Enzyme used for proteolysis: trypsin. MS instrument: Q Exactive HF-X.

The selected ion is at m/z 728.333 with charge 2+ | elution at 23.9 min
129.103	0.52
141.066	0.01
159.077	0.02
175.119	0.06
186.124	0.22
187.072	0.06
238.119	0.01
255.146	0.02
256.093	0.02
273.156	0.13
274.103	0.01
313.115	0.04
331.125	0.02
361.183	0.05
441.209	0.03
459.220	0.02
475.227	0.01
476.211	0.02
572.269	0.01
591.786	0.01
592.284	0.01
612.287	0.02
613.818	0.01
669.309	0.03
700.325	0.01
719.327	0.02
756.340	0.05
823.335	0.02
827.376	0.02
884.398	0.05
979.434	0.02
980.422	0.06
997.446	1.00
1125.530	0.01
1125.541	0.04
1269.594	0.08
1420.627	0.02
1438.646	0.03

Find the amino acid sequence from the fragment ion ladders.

A precursor at m/z 728.333 with charge 2+ means a neutral mass of 1454.651 Da.

The y ladder begins at 19.018 (water plus a proton) and is read from the C-terminus:
y1 175.119: +156.101 = R
y 361.183: +186.064 = a mass that would fit W, or A + D, or E + G
y 475.227: +114.044 = N
y 612.287: +137.060 = H
y 669.309: +57.022 = G
y 756.340: +87.031 = S
y 827.376: +71.036 = A
y 884.398: +57.022 = G
y 997.446: +113.048 = P(+15.99)
y 1125.541: +128.095 = K
y 1269.594: +144.053 = a mass that would fit G + S
How far from the last y ion to MH+? 186.06 = a mass that would fit W, or A + D, or E + G

The b-ion series, read from the N-terminus, with a start of 1.007 (one proton):
b 187.072: +186.065 = a mass that would fit W, or A + D, or E + G
b 274.103: +87.031 = S
b 331.125: +57.022 = G
b 459.220: +128.095 = K
b 572.269: +113.049 = P(+15.99)
b 700.325: +128.056 = a mass that would fit Q, or A + G

What the steps support is <186.065>SGKP(ox)GASGHN<186.064>R; they leave the rest open.

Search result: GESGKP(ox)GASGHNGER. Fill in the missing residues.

186.065: GE, 186.064 by calculation
186.064: GE, 186.064 by calculation
Total: 1454.650 Da calculated, 1454.651 Da from the precursor.

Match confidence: fairly high
Fragment annotation: a2 (159.077); y1 (175.119); GK internal (186.124); b2 (187.072); SGK-H2O internal (255.146); b3-H2O (256.093); SGK internal (273.156); b3 (274.103); b4-H2O (313.115); b4 (331.125); y3 (361.183); b5-H2O (441.209); b5 (459.220); y4 (475.227); b6 (572.269); y12 2+ (591.786); y12 2+ 13C (592.284); y5 (612.287); y6 (669.309); b8 (700.325); parent-H2O 2+ (719.327); y7 (756.340); y8 (827.376); y9 (884.398); y10-H2O (979.434); y10-NH3 (980.422); y10 (997.446); y11 (1125.541); y13 (1269.594)